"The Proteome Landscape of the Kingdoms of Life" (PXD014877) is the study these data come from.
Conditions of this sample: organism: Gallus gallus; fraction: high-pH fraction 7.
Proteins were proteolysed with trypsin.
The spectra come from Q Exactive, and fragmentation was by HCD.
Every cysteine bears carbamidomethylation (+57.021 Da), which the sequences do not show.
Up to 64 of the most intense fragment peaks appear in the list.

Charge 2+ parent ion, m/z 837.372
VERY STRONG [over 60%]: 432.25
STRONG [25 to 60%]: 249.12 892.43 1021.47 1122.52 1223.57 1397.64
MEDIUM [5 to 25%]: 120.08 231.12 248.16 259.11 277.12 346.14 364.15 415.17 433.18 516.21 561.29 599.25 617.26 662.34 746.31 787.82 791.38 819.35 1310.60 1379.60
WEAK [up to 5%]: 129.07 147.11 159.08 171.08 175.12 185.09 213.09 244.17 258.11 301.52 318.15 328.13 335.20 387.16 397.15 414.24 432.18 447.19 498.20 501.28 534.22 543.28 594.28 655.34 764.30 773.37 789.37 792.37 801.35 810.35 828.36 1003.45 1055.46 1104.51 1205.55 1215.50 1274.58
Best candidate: EFSSTTETETEPSTK 0.99
Modifications: none
Calculated monoisotopic mass: 1672.7316 Da
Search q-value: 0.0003
From protein: AT-rich interactive domain-containing protein 4A (ARID4A, A0A8V0Z0L9)
Position in protein: 874-888
Neutral mass: 1672.729 Da
Order not shown by the fragments: E1-F2
Assignments: 432.25 [y(4)]; 249.12 [a(2)]; 892.43 [y(8)]; 1122.52 [y(10)]; 1397.64 [y(13)]; 1223.57 [y(11)]; 1021.47 [y(9)]; 662.34 [y(6)]; 277.12 [b(2)]; 346.14 [b(3)-H2O]; 791.38 [y(7)]; 1310.60 [y(12)]; 259.11 [b(2)-H2O]; 561.29 [y(5)]; 120.08 [F immonium]; 433.18 [b(4)-H2O]; 248.16 [y(2)]; 364.15 [b(3)]; 1379.60 [y(13)-H2O]; 543.28 [y(5)-H2O]; 1205.55 [y(11)-H2O]; 1104.51 [y(10)-H2O]; 1003.45 [y(9)-H2O]; 414.24 [y(4)-H2O]; 534.22 [b(5)-H2O]; 764.30 [b(7)-H2O]; 147.11 [y(1)]; 185.09 [PS internal]; 335.20 [y(3)]; 773.37 [y(7)-H2O]